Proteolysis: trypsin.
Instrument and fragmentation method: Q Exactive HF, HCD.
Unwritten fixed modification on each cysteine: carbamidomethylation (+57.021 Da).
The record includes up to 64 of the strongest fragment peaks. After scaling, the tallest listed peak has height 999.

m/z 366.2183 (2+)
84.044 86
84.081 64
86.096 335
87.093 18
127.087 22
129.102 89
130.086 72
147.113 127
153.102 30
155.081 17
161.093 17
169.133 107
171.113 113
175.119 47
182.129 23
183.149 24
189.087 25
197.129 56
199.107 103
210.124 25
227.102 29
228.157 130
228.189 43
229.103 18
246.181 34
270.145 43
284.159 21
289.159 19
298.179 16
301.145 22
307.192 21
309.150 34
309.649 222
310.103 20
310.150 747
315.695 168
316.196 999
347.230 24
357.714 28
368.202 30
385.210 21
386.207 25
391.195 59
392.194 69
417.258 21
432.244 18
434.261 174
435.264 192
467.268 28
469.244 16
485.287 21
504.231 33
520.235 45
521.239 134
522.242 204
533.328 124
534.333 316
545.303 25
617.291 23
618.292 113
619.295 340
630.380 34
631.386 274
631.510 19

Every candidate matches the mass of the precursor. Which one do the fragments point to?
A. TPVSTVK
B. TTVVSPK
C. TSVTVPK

The answer is TPVSTVK, option A. Matching the b and y ions to the spectrum gives 10 for A, 3 for B and 4 for C.

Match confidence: confident
Peaks accounted for: 84.081 is Imm-K-17, 129.102 is y1-18, 130.086 is y1-17, 147.113 is y1, 171.113 is a2, 199.107 is b2, 246.181 is y2, 298.179 is b3, 315.695 is y6^2, 347.230 is y3, 385.210 is b4, 434.261 is y4, 533.328 is y5, 630.380 is y6